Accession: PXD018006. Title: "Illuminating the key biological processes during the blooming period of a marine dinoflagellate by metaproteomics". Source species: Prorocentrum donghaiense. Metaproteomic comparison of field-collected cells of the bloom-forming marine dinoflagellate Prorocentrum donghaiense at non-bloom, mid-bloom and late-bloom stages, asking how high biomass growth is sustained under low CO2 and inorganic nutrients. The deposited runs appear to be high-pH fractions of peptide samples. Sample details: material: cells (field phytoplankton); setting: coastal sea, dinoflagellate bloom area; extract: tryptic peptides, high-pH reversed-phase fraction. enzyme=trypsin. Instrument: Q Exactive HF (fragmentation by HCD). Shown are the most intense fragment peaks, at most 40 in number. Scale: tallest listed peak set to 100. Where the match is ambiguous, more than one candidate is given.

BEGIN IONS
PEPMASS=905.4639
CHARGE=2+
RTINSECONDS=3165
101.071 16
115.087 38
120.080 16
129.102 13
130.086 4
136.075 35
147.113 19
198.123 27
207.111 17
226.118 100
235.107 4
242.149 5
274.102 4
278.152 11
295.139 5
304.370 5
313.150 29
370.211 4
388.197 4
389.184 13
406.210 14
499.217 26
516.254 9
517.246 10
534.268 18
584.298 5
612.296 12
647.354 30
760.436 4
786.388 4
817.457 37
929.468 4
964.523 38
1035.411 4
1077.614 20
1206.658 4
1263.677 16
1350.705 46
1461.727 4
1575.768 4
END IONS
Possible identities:
- YAPQSGEIFGILQQMK, probability 99%
Precursor mass error: +0.1 ppm | Matched intensity: 89% | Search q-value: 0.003 | Neutral mass: 1808.913 Da | Residues the ladder does not order: Y1-A2, P3-Q4
Marked peaks: 147.113 is y1, 278.152 is y2, 406.210 is y3, 534.268 is y4, 647.354 is y5, 760.436 is y6, 817.457 is y7, 964.523 is y8, 1077.614 is y9, 1206.658 is y10, 1263.677 is y11, 1350.705 is y12, 235.107 is b2, 129.102 is y1-H2O, 130.086 is y1-NH3, 388.197 is y3-H2O, 389.184 is y3-NH3, 517.246 is y4-NH3, 1461.727 is y13-NH3, 207.111 is a2, 198.123 is PQ-CO internal, 226.118 is PQ internal, 242.149 is LQ internal, 274.102 is SGE internal, 295.139 is PQS-H2O internal, 313.150 is PQS internal, 499.217 is PQSGE internal, 612.296 is PQSGEI internal, 101.071 is imm(Q), 120.080 is imm(F), 136.075 is imm(Y)